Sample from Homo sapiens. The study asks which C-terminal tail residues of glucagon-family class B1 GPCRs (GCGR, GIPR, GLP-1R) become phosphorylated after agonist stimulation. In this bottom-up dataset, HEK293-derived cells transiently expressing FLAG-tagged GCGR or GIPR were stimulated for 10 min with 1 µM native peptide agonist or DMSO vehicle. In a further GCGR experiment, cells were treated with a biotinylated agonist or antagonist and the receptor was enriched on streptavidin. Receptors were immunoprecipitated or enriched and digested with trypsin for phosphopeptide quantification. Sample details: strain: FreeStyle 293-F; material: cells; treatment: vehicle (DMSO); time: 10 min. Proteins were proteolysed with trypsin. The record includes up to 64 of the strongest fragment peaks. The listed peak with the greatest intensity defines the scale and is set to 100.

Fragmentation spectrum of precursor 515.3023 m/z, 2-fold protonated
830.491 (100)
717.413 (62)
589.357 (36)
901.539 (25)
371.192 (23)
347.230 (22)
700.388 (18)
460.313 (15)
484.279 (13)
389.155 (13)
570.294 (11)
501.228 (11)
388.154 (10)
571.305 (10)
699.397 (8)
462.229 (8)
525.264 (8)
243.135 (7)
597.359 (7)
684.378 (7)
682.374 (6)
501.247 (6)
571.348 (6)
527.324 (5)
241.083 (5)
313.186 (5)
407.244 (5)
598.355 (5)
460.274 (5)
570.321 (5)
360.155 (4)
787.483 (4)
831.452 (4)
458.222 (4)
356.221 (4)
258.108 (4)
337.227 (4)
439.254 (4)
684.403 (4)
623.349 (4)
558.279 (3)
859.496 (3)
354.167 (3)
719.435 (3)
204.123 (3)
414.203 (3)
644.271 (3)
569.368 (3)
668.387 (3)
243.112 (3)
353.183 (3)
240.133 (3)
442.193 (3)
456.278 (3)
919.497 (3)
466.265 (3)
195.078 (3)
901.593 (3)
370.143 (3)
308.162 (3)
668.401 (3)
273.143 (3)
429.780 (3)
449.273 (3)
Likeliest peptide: (+57.02)-AALQELLSK - good
Modifications: carbamidomethylation on the N-terminus; Chemical formula: C45H80N12O15; Bonds covered: 6 of 8; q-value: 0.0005; Protein match: Small ribosomal subunit protein eS25 (RPS25, P62851); Species: Homo sapiens; Observed mass: 1028.590 Da; Order taken from the database: L7-K9
Marked peaks: [(243.135, "int(EL)"), (258.108, "int(QE)"), (313.186, "b3"), (347.230, "y3"), (353.183, "int(LQE-H2O)"), (356.221, "int(ELL)"), (371.192, "int(LQE)"), (407.244, "y7-NH3(2+)"), (460.313, "y4"), (484.279, "int(LQEL)"), (570.294, "b5"), (571.348, "y5-H2O"), (589.357, "y5"), (699.397, "y6-H2O"), (700.388, "y6-NH3"), (717.413, "y6"), (830.491, "y7"), (901.539, "y8")]